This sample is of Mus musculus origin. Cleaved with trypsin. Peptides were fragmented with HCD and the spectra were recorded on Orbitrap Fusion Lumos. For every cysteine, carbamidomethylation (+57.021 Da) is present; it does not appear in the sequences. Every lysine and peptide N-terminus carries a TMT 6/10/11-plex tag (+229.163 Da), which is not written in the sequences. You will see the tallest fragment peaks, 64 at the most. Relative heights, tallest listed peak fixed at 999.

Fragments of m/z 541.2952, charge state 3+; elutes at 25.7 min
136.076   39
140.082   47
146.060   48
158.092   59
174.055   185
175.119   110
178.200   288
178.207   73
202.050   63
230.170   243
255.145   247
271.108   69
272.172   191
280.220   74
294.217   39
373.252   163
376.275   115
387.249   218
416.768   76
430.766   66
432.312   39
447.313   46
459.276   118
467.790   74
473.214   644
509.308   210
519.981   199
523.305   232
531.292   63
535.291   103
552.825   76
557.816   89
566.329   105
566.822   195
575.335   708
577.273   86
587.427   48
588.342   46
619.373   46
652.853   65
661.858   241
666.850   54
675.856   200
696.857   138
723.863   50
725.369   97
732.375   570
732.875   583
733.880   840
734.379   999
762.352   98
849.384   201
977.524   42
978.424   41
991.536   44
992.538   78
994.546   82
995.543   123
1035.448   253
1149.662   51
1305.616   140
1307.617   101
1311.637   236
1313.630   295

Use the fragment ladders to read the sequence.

With m/z 541.2952 and charge 3+, the precursor has a neutral mass of 1620.864 Da.

The y series goes from the C-terminus, and its starting value is water plus a proton (19.018):
y1 175.119: +156.101 = R
y2 272.172: +97.053 = P
y? 577.273: +305.101 = a gap that this step does not resolve
y? 762.352: +185.079 = a gap, perhaps A + N, or G + Q
y? 849.384: +87.032 = S
y? 978.424: +129.040 = E
y? 1035.448: +57.024 = G
From the end of the y ladder to the whole peptide (MH+): 586.42 = K(+229.16) with the terminal +229.16

Reading, N- to C-terminus: KGES<185.079><305.101>PR (unresolved stretches are given as masses).

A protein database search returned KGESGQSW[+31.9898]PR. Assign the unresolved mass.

The gap of 185.079 is GQ, calculated 185.080.
The gap of 305.101 is SW[+31.9898], calculated 305.101.
Whole peptide: calculated 1620.863 Da, measured 1620.864.

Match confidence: 0.90
Matched peaks: 158.09 = y1-NH3; 175.12 = y1; 230.17 = whole tag; 255.15 = y2-NH3; 272.17 = y2; 294.22 = b1 2+; 387.25 = b3 2+; 430.77 = b4 2+; 459.28 = b5 2+; 473.21 = y3-NH3; 523.31 = b6 2+; 535.29 = precursor-H2O 3+; 557.82 = b7-H2O 2+; 566.82 = b7 2+; 577.27 = y4; 587.43 = b1; 666.85 = b8-H2O 2+; 675.86 = b8 2+; 762.35 = y6; 849.38 = y7; 978.42 = y8; 1035.45 = y9